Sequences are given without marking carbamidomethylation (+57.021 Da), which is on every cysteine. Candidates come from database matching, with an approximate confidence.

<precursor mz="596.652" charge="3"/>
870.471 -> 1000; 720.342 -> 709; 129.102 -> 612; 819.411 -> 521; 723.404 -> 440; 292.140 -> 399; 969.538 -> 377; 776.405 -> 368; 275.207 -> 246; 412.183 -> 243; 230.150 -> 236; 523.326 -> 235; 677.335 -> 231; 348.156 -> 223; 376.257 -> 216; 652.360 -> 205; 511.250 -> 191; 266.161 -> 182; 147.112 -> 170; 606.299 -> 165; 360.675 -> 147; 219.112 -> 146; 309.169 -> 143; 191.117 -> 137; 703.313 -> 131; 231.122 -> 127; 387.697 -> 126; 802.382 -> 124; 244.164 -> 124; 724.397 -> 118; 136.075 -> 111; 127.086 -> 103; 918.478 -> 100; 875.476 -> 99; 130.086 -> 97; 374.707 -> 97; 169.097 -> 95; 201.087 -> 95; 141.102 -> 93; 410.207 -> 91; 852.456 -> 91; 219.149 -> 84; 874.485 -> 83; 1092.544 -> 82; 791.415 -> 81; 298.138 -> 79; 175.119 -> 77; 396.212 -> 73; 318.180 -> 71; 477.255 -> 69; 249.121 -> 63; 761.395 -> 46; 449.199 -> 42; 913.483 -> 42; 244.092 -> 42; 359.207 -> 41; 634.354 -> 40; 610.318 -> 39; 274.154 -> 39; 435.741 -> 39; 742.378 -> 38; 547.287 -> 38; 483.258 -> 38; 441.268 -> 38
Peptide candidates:
  K[Carbamyl]HPAENVVFAEFTKK	high
Modified residues: carbamylation on K1
Formula: C82H126N22O23
Share of listed intensity explained: 77%
Cleavages seen: 12 of 14
From protein: HMG box domain-containing protein (DPMN_112028, A0A9D4QPJ6)
Taxon: Dreissena polymorpha
Order not fixed by the main ion series: K1-H2, P3-A4
Peak identities: 129.102 is y1-H2O; 130.086 is y1-NH3; 141.102 is internal PA-CO; 147.112 is y1; 169.097 is internal PA; 191.117 is internal FA-CO; 201.087 is internal AE; 219.112 is internal FA; 230.150 is internal TK; 244.092 is internal EN; 249.121 is internal FT; 275.207 is y2; 292.140 is b2-NH3; 298.138 is internal PAE; 309.169 is b2; 318.180 is internal VFA; 348.156 is internal FAE; 360.675 is b6++; 376.257 is y3; 410.207 is b7++; 412.183 is internal PAEN; 435.741 is y7++; 477.255 is b4; 511.250 is internal PAENV; 523.326 is y4; 606.299 is b5; 610.318 is internal PAENVV; 634.354 is y5-H2O; 652.360 is y5; 703.313 is b6-NH3; 720.342 is b6; 723.404 is y6; 791.415 is a7; 802.382 is b7-NH3; 819.411 is b7; 852.456 is y7-H2O; 870.471 is y7; 918.478 is b8; 969.538 is y8

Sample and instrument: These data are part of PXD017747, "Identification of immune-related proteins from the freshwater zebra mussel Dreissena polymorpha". Organism of origin: Dreissena polymorpha. Proteins were cut into peptides with trypsin. What were the spectra measured on? Q Exactive HF.